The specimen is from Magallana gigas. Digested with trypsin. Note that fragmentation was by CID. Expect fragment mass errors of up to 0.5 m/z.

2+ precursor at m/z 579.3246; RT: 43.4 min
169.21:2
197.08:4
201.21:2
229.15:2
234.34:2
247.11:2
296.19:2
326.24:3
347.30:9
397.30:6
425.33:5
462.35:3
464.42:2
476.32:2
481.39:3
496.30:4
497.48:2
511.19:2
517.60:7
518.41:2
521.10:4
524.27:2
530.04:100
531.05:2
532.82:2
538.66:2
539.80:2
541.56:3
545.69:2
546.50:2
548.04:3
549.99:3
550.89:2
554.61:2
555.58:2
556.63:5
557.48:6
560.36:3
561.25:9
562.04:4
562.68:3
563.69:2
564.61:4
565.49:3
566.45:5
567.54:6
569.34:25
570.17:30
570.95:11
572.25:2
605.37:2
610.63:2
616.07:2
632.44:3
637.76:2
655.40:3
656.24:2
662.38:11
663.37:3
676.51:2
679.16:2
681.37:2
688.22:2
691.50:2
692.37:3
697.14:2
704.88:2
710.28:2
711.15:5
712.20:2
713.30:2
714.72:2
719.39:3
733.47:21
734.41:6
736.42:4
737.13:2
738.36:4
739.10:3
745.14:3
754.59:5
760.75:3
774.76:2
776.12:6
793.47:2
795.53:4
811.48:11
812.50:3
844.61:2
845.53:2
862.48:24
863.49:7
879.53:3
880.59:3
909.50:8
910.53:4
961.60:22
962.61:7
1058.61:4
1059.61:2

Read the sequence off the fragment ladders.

The 2+ precursor ion, m/z 579.3246, has neutral mass 1156.635 Da.

y fragments, read from the C-terminus, starting with one water and one proton (19.018):
y2 234.34: +215.32 = a gap (could be K/Q + S, or N + T, in either order)
y3 347.30: +112.96 = L/I
y4 462.35: +115.05 = D
y6 662.38: +200.03 = a gap (could be A + E, or C + P, or L/I + S, or T + V, in either order)
y7 733.47: +71.09 = A
y8 862.48: +129.01 = E
y9 961.60: +99.12 = V
y10 1058.61: +97.01 = P
The last y ion falls 99.03 short of MH+, which corresponds to V

b series (read from the N-terminus; start 1.007, a proton):
b? 296.19: +295.18 = an unresolved gap
b? 425.33: +129.14 = E
b? 496.30: +70.97 = A
b? 811.48: +315.18 = a gap (could be E + W, in either order)
Beyond the last b ion, up to the whole peptide (MH+, less water): 328.15 = an unresolved gap

That gives VPVEA<gap 200.03>DL<gap 215.32>; these steps do not settle the rest. I and L are not distinguished.

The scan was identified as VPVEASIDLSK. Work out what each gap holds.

Gap 200.03 -> SI (200.116)
Gap 215.32 -> SK (215.127)
Total: 1156.634 Da calculated, 1156.635 Da from the precursor.

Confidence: 99%
Peaks accounted for: 530.04 is y10^2, 570.17 is p-18^2, 862.48 is y8, 961.60 is y9, 733.47 is y7, 662.38 is y6, 811.48 is b8, 347.30 is y3, 962.61 is y9+i, 863.49 is y8+i, 557.48 is y5-18, 734.41 is y7+i, 397.30 is a4, 425.33 is b4, 1058.61 is y10, 496.30 is b5, 663.37 is y6+i, 812.50 is b8+i, 462.35 is y4, 234.34 is y2, 296.19 is b3, 169.21 is a2, 793.47 is b8-18, 1059.61 is y10+i